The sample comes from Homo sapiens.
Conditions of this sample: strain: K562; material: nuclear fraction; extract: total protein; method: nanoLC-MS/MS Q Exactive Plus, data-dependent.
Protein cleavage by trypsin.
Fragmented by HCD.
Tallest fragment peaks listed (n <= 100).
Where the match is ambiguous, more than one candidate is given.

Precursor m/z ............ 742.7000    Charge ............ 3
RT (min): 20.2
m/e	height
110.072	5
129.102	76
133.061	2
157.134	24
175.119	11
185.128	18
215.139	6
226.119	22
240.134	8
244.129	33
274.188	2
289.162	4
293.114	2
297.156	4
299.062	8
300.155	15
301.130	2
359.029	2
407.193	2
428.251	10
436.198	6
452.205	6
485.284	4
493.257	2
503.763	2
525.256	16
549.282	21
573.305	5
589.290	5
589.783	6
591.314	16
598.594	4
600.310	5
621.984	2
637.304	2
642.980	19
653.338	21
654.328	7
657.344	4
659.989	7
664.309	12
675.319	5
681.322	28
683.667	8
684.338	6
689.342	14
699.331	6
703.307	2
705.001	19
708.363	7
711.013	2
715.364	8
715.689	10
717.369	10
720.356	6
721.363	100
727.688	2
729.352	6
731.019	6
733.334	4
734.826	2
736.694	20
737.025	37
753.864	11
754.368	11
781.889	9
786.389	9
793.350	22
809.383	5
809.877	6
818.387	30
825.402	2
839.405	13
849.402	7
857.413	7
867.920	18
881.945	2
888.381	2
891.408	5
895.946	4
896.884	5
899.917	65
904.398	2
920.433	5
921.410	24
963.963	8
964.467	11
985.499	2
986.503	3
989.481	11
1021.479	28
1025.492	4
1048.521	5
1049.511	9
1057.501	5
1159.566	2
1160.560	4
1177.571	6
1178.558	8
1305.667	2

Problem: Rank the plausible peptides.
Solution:
1. LADKYEEAKEKQEDIM[+15.9949]NR | 0.90

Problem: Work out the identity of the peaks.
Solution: 175.119 is y_1+, 289.162 is y_2+, 436.198 is y_3+, 549.282 is y_4+, 664.309 is y_5+, 793.350 is y_6+, 921.410 is y_7+, 1049.511 is y_8+, 525.256 is y_8++, 1178.558 is y_9+, 589.783 is y_9++, 689.342 is y_11++, 753.864 is y_12++, 818.387 is y_13++, 899.917 is y_14++, 963.963 is y_15++, 642.980 is y_15+++, 1021.479 is y_16++, 681.322 is y_16+++, 705.001 is y_17+++, 185.128 is b_2+, 300.155 is b_3+, 428.251 is b_4+, 591.314 is b_5+, 720.356 is b_6+, 849.402 is b_7+, 920.433 is b_8+, 1177.571 is b_10+, 589.290 is b_10++, 1305.667 is b_11+, 653.338 is b_11++, 717.369 is b_12++, 781.889 is b_13++, 839.405 is b_14++, 895.946 is b_15++, 485.284 is y_4-CH4SO+, 600.310 is y_5-CH4SO+, 729.352 is y_6-CH4SO+, 857.413 is y_7-CH4SO+, 493.257 is y_8-CH4SO++, 657.344 is y_11-CH4SO++, 786.389 is y_13-CH4SO++, 809.383 is y_13-H2O++, 809.877 is y_13-NH3++, 867.920 is y_14-CH4SO++, 891.408 is y_14-NH3++, 989.481 is y_16-CH4SO++, 573.305 is b_5-H2O+, 452.205 is b_8-NH3++, 1159.566 is b_10-H2O+, 708.363 is b_12-H2O++, 157.134 is a_2+, 721.363 is prec-CH4SO+++, 736.694 is prec-H2O+++, 737.025 is prec-NH3+++, 244.129 is DK internal, 293.114 is YE internal, 407.193 is DKY internal, 754.368 is y_12++ iso1, 964.467 is y_15++ iso1